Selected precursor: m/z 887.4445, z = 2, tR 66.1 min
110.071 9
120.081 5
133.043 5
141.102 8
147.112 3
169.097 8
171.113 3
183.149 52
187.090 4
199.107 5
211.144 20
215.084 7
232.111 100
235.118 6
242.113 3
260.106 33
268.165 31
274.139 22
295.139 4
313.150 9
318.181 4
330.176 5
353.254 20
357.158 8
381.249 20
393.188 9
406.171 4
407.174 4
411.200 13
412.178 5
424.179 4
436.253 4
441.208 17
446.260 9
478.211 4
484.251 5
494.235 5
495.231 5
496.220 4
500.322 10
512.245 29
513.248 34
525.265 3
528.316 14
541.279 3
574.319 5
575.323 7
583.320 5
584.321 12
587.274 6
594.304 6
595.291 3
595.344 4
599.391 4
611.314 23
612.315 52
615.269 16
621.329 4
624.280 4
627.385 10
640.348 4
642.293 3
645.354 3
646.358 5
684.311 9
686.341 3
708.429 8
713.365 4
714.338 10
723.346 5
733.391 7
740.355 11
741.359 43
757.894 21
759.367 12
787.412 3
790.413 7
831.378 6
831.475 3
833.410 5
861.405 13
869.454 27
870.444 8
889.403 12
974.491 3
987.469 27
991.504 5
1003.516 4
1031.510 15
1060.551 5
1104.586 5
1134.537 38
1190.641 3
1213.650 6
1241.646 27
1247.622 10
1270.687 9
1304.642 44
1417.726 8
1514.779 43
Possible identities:
- C[Carbamidomethyl]VPIGLFVGFC[Carbamidomethyl]IHPTG (99%)
Molecular formula: C82H124N20O20S2; Precursor mass error: +0.1 ppm; Organism: Glycine max; Order not fixed by the main ion series: C1-V2, V8-G9, C11-I12, P14-G16
Annotation: 274.139 y3, 411.200 y4, 684.311 y6, 831.378 y7, 987.469 y9, 494.235 y9^2, 1134.537 y10, 1247.622 y11, 1304.642 y12, 1417.726 y13, 1514.779 y14, 757.894 y14^2, 260.106 b2, 357.158 b3, 640.348 b6, 787.412 b7, 393.188 y4-H2O, 133.043 a1, 232.111 a2, 268.165 internal PIG, 318.181 internal GLF, 381.249 internal PIGL, 478.211 internal GFC[Carbamidomethyl]I, 528.316 internal PIGLF, 627.385 internal PIGLFV, 110.071 Imm-H, 120.081 Imm-F

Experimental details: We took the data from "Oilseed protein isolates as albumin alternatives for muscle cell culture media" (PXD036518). Sample conditions: organism: Glycine max; material: soybean protein isolate; extract: alkaline extraction, acid precipitation, soluble at pH 7.2, ultrafiltration 3 kDa. Proteins were digested with trypsin. Acquisition details: instrument Orbitrap Exploris 480, fragmentation HCD.